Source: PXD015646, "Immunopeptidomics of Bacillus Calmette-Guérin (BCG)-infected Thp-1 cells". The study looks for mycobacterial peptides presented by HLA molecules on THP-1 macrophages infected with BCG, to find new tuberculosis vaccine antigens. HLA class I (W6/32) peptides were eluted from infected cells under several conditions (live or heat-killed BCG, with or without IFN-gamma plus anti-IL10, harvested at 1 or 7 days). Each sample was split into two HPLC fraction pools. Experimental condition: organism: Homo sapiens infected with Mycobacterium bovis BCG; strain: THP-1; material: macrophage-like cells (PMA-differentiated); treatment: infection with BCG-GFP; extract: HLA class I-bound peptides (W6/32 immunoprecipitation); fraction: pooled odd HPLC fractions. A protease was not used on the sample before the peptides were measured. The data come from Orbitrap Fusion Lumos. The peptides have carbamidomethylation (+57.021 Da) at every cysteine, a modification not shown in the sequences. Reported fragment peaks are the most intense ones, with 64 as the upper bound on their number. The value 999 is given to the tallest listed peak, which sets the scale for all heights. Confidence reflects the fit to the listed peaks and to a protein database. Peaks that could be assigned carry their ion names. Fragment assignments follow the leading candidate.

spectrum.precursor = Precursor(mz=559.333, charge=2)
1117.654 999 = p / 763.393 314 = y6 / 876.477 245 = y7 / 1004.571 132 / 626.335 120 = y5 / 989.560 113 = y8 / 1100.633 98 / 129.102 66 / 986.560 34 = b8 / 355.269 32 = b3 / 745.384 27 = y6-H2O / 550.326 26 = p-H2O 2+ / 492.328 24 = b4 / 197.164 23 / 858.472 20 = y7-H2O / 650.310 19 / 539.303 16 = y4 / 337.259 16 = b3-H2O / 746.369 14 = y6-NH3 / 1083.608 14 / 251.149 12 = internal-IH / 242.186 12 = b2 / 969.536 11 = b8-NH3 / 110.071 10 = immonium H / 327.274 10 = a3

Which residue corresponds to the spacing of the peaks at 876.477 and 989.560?
The gap comes to 113.083. The residue that fits is leucine or isoleucine (L/I), residue mass 113.084.

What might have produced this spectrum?
* KLIHSNHRL, firm